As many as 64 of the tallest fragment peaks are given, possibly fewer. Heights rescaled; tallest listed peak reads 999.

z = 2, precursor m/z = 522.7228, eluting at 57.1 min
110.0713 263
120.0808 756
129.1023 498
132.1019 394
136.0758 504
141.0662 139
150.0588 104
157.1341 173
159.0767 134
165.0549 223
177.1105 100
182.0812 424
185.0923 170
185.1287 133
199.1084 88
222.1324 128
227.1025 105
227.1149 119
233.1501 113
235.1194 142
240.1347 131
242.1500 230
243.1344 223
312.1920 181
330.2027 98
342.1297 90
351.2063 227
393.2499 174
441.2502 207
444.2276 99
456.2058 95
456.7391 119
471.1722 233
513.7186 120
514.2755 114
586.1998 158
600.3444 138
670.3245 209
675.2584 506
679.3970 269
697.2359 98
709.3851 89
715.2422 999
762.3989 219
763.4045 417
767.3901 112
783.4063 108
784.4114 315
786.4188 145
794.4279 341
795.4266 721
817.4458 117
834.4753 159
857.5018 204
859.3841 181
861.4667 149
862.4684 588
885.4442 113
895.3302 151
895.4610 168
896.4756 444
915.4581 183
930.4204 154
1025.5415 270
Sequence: DPEEDEPTL [confident]
Chemical formula: C43H65N9O21
Theoretical neutral mass: 1043.4295 Da
Error: +1.5 ppm
Intensity explained: 19%
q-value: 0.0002
Neutral mass: 1043.431 Da
Stretches of unproven order: D1-E3
Fragment annotation: 132.1019 (y1+), 233.1501 (y2+), 330.2027 (y3+), 342.1297 (b3+), 471.1722 (b4+), 586.1998 (b5+), 715.2422 (b6+), 312.1920 (y3-H2O+), 697.2359 (b6-H2O+), 895.3302 (b8-H2O+), 185.0923 (a2+), 513.7186 (parent-H2O++)

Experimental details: Species: Homo sapiens. Sample conditions: material: primary tumor tissue (large intestine); clinical group: colorectal adenocarcinoma; extract: HLA class I peptides (W6/32 immunoprecipitation). The analysis was done without digesting the sample with a protease. What were the spectra measured on? Orbitrap Ascend.